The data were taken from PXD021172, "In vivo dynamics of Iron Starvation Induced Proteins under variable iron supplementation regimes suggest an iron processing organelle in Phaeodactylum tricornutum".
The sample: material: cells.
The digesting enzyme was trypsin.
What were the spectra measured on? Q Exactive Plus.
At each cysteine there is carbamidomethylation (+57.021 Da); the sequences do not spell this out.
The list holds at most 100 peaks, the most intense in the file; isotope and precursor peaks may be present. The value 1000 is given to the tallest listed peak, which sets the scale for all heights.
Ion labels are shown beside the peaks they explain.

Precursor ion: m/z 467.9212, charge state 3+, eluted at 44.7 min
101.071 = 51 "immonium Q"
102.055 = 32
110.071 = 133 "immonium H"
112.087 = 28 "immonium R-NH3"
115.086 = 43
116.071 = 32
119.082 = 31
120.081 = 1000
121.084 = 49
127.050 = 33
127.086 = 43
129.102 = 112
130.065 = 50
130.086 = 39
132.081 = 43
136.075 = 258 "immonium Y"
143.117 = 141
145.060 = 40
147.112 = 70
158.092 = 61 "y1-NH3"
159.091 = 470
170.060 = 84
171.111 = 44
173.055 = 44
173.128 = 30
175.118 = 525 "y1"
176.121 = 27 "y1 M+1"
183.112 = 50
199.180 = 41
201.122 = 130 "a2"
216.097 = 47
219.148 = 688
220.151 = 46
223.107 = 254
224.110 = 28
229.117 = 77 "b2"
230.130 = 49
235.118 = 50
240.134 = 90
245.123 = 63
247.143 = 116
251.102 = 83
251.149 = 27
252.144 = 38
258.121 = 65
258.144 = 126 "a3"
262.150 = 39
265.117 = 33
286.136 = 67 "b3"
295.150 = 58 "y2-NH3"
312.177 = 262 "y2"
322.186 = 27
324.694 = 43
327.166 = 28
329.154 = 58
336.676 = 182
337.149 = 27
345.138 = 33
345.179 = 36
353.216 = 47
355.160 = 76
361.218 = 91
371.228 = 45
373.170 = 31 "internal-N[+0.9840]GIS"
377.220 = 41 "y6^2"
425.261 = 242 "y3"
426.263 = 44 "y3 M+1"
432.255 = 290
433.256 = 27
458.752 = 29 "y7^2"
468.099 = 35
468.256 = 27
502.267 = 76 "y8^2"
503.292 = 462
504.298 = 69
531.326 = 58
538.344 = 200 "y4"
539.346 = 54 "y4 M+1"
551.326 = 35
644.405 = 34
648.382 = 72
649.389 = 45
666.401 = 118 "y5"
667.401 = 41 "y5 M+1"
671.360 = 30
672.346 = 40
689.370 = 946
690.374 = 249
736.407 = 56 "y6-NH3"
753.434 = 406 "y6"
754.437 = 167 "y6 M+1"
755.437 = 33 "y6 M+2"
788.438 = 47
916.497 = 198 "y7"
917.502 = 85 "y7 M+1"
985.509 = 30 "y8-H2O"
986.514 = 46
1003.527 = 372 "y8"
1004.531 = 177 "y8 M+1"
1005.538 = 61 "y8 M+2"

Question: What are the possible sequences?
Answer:
#1 LN[+0.9840]GISYSQLIHR - 0.98